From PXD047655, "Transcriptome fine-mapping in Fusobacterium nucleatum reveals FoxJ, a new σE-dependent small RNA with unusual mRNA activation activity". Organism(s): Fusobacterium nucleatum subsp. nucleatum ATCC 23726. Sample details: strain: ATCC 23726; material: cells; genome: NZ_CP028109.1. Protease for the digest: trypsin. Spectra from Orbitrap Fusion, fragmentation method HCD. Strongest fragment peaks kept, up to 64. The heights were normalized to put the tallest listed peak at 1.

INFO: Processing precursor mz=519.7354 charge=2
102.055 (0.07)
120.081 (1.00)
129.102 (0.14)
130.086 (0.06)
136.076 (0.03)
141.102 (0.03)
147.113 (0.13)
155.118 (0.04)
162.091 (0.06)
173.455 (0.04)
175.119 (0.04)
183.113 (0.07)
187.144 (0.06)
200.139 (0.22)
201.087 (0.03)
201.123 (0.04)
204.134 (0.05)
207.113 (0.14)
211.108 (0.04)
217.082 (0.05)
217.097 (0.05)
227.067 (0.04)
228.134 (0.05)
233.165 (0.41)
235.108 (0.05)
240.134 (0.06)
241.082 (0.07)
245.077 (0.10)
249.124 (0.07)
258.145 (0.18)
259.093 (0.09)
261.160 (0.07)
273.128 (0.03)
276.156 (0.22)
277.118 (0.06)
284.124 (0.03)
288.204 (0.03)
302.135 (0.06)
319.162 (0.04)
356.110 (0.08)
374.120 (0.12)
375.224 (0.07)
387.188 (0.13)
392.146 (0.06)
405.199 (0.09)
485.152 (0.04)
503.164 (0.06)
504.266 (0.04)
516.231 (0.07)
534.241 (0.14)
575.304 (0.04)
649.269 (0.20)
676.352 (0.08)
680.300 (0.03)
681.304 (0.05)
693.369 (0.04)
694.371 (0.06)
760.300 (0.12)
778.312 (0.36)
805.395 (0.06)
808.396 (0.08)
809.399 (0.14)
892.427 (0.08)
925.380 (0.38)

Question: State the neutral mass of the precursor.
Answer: Evaluating 2 × (m/z − 1.00728) gives 1037.456 Da.

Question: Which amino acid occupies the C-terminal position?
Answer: K (lysine).

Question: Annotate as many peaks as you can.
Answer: imm E = 102.055 | imm F = 120.081 | y1-H2O = 129.102 | y1-NH3 = 130.086 | y1 = 147.113 | internal ED-CO = 217.082 | internal ED-H2O = 227.067 | a2 = 233.165 | internal EE-H2O = 241.082 | internal ED = 245.077 | internal FE-CO = 249.124 | y2-H2O = 258.145 | internal EE = 259.093 | b2 = 261.160 | y2 = 276.156 | internal FE = 277.118 | internal EDE-H2O = 356.110 | internal EDE = 374.120 | y3-H2O = 387.188 | internal FED = 392.146 | y3 = 405.199 | internal EDEE = 503.164 | y4-H2O = 516.231 | y4 = 534.241 | y5 = 649.269 | y6-H2O = 760.300 | y6 = 778.312 | y7 = 925.380

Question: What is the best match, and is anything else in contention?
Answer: IFEDEEEK 99%

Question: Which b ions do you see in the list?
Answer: b2.

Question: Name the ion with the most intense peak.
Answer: The ion imm F gives the peak at m/z 120.081; it corresponds to the immonium ion of phenylalanine.

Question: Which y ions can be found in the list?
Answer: y1, y2, y3, y4, y5, y6 and y7.

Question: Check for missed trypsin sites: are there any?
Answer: It has none.